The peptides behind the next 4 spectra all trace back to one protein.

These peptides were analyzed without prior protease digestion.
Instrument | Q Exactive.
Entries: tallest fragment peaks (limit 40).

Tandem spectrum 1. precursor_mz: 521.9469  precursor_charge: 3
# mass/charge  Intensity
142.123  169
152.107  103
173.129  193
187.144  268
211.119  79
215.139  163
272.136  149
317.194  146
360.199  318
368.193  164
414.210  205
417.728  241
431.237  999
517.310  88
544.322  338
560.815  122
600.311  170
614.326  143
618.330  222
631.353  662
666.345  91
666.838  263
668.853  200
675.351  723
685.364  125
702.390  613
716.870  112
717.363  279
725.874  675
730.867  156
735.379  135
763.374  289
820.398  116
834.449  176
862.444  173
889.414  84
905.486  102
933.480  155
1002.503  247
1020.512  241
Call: LTNDRYVASLAARN [0.99]
Identified fragments: y4 at 431.237 | y12²⁺ at 675.351 | y13²⁺ at 725.874 | y6 at 631.353 | y7 at 702.390 | y5 at 544.322 | y3 at 360.199 | b6 at 763.374 | y13-NH3²⁺ at 717.363 | a2 at 187.144 | y12-NH3²⁺ at 666.838 | b9-H2O at 1002.503 | b9 at 1020.512 | y11²⁺ at 618.330 | y4-NH3 at 414.210 | a7 at 834.449 | b7 at 862.444 | b5 at 600.311 | b2 at 215.139 | b8 at 933.480 | y2-NH3 at 272.136 | y6-NH3 at 614.326 | a6 at 735.379 | y7-NH3 at 685.364 | y10²⁺ at 560.815 | y13-H2O²⁺ at 716.870 | a8 at 905.486 | y12-H2O²⁺ at 666.345

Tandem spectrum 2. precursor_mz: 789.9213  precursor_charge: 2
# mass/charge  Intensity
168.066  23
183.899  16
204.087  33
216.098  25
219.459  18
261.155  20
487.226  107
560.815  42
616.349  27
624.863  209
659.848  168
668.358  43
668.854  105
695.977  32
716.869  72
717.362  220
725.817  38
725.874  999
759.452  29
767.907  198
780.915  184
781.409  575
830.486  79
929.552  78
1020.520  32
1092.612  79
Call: TNDRYVASLAARNK [0.99]
Identified fragments: precursor-NH3²⁺ at 781.409 | y11²⁺ at 624.863 | precursor-H2O²⁺ at 780.915 | b12²⁺ at 659.848 | b4 at 487.226 | y10 at 1092.612 | y8 at 830.486 | y9 at 929.552 | b13²⁺ at 716.869 | b9 at 1020.520 | y7 at 759.452 | y11-NH3²⁺ at 616.349 | b2 at 216.098 | y2 at 261.155

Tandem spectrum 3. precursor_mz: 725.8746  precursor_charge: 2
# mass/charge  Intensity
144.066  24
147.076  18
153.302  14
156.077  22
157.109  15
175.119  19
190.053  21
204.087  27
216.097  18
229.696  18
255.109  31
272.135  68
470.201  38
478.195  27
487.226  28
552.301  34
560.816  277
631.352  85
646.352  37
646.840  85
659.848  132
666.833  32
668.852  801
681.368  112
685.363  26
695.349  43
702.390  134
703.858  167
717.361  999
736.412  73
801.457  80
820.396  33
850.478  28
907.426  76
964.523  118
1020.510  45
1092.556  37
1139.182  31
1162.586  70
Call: TNDRYVASLAARN [0.99]
Identified fragments: precursor-NH3²⁺ at 717.361 | y10²⁺ at 560.816 | y7 at 702.390 | b12²⁺ at 659.848 | y9 at 964.523 | y6 at 631.352 | y8 at 801.457 | b8 at 907.426 | b11 at 1162.586 | y2-NH3 at 272.135 | b9 at 1020.510 | b4-NH3 at 470.201 | y10-NH3²⁺ at 552.301 | b7 at 820.396 | y12-NH3²⁺ at 666.833 | b4 at 487.226 | y7-NH3 at 685.363 | b2 at 216.097

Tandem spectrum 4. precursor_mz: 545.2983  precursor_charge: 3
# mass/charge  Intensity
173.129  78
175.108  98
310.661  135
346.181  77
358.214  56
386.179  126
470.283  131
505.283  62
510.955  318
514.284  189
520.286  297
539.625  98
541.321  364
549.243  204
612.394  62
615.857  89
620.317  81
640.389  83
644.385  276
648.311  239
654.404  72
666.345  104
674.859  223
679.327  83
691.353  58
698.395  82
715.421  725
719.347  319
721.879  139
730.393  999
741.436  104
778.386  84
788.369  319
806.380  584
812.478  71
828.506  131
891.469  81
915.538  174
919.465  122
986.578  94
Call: NDRYVASLAARNKVG [0.99]
Identified fragments: b13²⁺ at 730.393 | y7 at 715.421 | b7 at 806.380 | b7-H2O at 788.369 | b6 at 719.347 | y6 at 644.385 | b5 at 648.311 | b4 at 549.243 | y9 at 915.538 | b13-NH3²⁺ at 721.879 | y8 at 828.506 | internal ARNK at 470.283 | b3 at 386.179 | b8 at 919.465 | b12²⁺ at 666.345 | y2 at 175.108 | precursor-NH3³⁺ at 539.625 | y10 at 986.578 | y12-H2O²⁺ at 615.857 | a7 at 778.386 | y7-NH3 at 698.395 | a5 at 620.317 | a8 at 891.469 | a6 at 691.353 | y7²⁺ at 358.214

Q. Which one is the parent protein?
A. Interleukin-6 receptor subunit beta (Il6st, Q00560, Mus musculus).

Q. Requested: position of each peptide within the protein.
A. LTNDRYVASLAARN (389-402), TNDRYVASLAARN (390-402), TNDRYVASLAARNK (390-403), NDRYVASLAARNKVG (391-405).

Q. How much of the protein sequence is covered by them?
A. They cover 17 of 917 residues (2%).